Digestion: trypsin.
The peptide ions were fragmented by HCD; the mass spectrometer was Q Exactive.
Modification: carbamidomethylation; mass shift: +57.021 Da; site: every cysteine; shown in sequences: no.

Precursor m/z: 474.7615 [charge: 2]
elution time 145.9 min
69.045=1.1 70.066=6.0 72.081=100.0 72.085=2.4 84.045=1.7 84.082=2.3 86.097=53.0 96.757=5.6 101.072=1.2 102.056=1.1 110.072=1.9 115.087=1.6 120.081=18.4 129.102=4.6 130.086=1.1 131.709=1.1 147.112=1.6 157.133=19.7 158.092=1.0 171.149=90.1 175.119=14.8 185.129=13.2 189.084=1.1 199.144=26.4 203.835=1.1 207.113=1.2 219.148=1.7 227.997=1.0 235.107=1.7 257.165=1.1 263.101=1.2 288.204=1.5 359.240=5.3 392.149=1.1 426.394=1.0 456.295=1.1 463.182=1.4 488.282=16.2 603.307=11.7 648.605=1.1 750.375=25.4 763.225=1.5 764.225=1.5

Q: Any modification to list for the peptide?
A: No reportable modification.

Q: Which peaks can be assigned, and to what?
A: 72.081 [immonium V], 84.045 [immonium E-H2O], 86.097 [immonium L/I], 102.056 [immonium E], 120.081 [immonium F], 157.133 [int(AI-CO)], 158.092 [y1-NH3], 171.149 [a2], 175.119 [y1], 185.129 [int(AI)], 199.144 [b2], 235.107 [int(FD-CO)], 263.101 [int(FD)], 288.204 [y2], 359.240 [y3], 463.182 [int(FDEA)], 488.282 [y4], 603.307 [y5], 750.375 [y6]

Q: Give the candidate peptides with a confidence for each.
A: VVFDEAIR [0.99]

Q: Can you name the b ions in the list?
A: b2.